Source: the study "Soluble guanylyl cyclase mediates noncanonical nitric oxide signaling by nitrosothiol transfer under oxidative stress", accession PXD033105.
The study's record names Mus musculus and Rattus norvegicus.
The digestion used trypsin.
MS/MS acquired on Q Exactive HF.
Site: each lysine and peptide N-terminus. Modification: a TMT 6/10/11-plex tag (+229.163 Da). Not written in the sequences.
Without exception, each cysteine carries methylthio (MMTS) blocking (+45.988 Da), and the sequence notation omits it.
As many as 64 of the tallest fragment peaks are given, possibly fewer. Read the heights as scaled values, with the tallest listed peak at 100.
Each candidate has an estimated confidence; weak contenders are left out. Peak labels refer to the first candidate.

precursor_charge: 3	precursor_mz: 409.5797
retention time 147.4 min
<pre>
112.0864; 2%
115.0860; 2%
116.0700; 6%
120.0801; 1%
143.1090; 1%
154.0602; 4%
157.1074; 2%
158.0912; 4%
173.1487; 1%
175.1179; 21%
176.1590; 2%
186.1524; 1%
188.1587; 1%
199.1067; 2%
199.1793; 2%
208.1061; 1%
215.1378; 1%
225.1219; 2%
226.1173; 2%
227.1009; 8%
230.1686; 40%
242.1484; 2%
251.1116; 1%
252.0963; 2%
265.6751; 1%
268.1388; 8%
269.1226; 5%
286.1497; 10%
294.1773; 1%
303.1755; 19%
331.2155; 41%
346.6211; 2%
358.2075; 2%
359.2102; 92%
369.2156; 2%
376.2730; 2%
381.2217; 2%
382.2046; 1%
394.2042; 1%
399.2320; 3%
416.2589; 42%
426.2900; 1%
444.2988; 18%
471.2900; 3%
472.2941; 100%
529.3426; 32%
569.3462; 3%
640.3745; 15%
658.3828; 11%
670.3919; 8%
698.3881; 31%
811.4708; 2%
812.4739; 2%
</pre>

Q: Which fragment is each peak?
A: 112.0864 (immonium R-NH3), 157.1074 (y1-H2O), 158.0912 (y1-NH3), 175.1179 (y1), 199.1067 (int PE-CO), 227.1009 (int PE), 230.1686 (cleaved tag), 242.1484 (int LQ), 286.1497 (y2-NH3), 303.1755 (y2), 331.2155 (a1), 359.2102 (b1), 369.2156 (y6-H2O++), 399.2320 (y3-NH3), 416.2589 (y3), 444.2988 (a2), 472.2941 (b2), 529.3426 (y4), 569.3462 (b3), 640.3745 (y5-H2O), 658.3828 (y5), 670.3919 (a4), 698.3881 (b4), 811.4708 (b5)

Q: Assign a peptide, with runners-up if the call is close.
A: ELPELLQR, firm

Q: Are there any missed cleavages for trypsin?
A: Zero missed sites.

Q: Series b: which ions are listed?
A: b1, b2, b3, b4 and b5.

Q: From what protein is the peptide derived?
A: Programmed cell death 6-interacting protein (Pdcd6ip, Q9WU78, Mus musculus), residues 439 to 446; it is shared, with other genes numbering 1.

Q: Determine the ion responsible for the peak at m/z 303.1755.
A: m/z 303.1755 is labelled y2, which refers to the last 2 residues (QR), charge 1+.